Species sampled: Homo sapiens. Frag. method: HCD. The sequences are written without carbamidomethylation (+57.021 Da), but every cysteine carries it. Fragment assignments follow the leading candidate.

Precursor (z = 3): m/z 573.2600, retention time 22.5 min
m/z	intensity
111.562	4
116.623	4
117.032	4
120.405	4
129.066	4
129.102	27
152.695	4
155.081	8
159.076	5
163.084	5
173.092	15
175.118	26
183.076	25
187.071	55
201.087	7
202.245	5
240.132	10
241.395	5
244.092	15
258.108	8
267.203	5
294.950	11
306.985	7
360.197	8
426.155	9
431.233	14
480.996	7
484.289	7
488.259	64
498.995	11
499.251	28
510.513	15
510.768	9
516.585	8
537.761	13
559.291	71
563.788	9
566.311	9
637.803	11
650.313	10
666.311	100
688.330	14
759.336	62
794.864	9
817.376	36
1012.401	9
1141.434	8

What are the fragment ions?
175.118 [y1] | 360.197 [y3] | 431.233 [y4] | 488.259 [y5] | 559.291 [y6] | 688.330 [y7] | 817.376 [y8] | 537.761 [y10++] | 637.803 [y12++] | 666.311 [y13++] | 759.336 [y15++] | 794.864 [y16++] | 201.087 [b2] | 258.108 [b3] | 183.076 [b2-H2O] | 426.155 [b5-H2O] | 173.092 [a2] | 129.066 [AG internal] | 159.076 [GE-CO internal] | 187.071 [GE internal] | 244.092 [GEG internal]

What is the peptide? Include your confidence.
* EAGEGEAEKEEAGAQGR, 99%

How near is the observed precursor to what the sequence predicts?
The calculated value is m/z 573.2590, and the resulting error is +1.8 ppm.